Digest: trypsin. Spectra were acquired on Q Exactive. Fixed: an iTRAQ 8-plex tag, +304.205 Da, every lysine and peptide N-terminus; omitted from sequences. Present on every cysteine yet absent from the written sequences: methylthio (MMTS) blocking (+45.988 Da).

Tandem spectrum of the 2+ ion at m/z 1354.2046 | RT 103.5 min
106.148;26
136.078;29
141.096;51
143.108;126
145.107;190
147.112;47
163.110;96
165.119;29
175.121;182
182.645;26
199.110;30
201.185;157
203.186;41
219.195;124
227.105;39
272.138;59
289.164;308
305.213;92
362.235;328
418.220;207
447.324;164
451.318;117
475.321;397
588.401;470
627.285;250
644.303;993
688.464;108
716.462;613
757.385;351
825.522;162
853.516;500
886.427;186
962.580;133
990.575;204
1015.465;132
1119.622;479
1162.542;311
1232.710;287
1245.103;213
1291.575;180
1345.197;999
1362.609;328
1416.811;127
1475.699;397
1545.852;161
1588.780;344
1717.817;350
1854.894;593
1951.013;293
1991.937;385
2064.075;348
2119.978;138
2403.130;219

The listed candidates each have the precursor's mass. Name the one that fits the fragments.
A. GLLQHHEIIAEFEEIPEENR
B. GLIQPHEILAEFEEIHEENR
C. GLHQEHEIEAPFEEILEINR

It's A: GLLQHHEIIAEFEEIPEENR.

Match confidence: almost certain, 99%
Peak assignments: 175.121 -> y1; 272.138 -> y2-NH3; 289.164 -> y2; 305.213 -> tag ion; 362.235 -> b1; 447.324 -> a2; 475.321 -> b2; 588.401 -> b3; 627.285 -> y5-NH3; 644.303 -> y5; 688.464 -> a4; 716.462 -> b4; 757.385 -> y6; 825.522 -> a5; 853.516 -> b5; 886.427 -> y7; 962.580 -> a6; 990.575 -> b6; 1015.465 -> y8; 1119.622 -> b7; 1162.542 -> y9; 1232.710 -> b8; 1291.575 -> y10; 1345.197 -> precursor-H2O^2; 1362.609 -> y11; 1416.811 -> b10; 1475.699 -> y12; 1545.852 -> b11; 1588.780 -> y13; 1717.817 -> y14; 1854.894 -> y15; 1951.013 -> b14; 1991.937 -> y16; 2064.075 -> b15; 2119.978 -> y17